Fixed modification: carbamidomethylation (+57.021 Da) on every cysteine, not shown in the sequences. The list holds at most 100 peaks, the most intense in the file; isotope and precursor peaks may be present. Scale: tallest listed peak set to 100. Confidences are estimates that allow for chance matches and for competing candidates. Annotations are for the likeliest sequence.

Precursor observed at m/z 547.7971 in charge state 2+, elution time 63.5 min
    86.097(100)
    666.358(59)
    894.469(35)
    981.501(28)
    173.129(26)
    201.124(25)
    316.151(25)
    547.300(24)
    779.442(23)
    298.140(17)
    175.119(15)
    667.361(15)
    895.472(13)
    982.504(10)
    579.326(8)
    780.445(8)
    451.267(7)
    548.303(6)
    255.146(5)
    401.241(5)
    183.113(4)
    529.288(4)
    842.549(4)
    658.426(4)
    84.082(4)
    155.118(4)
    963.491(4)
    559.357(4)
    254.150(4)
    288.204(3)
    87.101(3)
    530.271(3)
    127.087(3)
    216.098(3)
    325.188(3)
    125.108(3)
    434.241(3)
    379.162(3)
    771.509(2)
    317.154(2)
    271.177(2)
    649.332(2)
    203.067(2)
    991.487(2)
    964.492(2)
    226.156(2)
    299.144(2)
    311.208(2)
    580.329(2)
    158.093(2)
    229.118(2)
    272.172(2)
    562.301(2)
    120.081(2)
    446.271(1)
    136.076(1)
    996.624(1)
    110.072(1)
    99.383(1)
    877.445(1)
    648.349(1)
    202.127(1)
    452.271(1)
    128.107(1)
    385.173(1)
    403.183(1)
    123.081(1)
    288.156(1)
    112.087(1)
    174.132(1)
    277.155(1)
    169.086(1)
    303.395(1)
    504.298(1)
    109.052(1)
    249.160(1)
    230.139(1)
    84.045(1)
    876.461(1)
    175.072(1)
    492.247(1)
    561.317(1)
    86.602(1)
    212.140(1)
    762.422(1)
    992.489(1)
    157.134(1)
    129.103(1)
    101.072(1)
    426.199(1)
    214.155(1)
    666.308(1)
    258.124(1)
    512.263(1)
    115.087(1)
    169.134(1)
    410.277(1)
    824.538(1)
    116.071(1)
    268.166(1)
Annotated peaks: 84.045 = imm. Q-NH3; 86.097 = imm. L/I; 87.101 = imm. L/I 13C; 101.072 = imm. Q; 112.087 = imm. R-NH3; 136.076 = imm. Y; 158.093 = y1-NH3; 173.129 = a2; 174.132 = a2 13C; 175.072 = int. SD-CO; 175.119 = y1; 183.113 = b2-H2O; 201.124 = b2; 202.127 = b2 13C; 203.067 = int. SD; 216.098 = int. SQ; 229.118 = int. DI; 249.160 = int. YL-CO; 271.177 = y2-NH3; 277.155 = int. YL; 288.156 = a3; 288.204 = y2; 298.140 = b3-H2O; 299.144 = b3-H2O 13C; 316.151 = b3; 317.154 = b3 13C; 379.162 = int. SQY; 403.183 = int. SDIS; 434.241 = y3-NH3; 451.267 = y3; 452.271 = y3 13C; 492.247 = int. ISQY; 561.317 = y4-H2O; 562.301 = y4-NH3; 579.326 = y4; 580.329 = y4 13C; 648.349 = y5-H2O; 649.332 = y5-NH3; 666.358 = y5; 667.361 = y5 13C; 762.422 = y6-NH3; 779.442 = y6; 780.445 = y6 13C; 876.461 = y7-H2O; 877.445 = y7-NH3; 894.469 = y7; 895.472 = y7 13C; 963.491 = y8-H2O; 964.492 = y8-H2O 13C; 981.501 = y8; 982.504 = y8 13C
Candidates, best first:
#1 LSDISQYLR | 99%
Modifications: none
Elemental formula: C48H79N13O16
Theoretical neutral mass: 1093.5768 Da
Explained intensity: 80%
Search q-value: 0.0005
Species: Methanococcus maripaludis

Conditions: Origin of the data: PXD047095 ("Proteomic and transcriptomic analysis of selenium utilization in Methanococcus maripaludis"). Sample origin: Methanococcus maripaludis. Sample conditions: strain: JJ (DSM 2067); genome: CP026606; material: cells; medium: McSe medium. Digested with trypsin. Instrument = Q Exactive; fragmentation = HCD.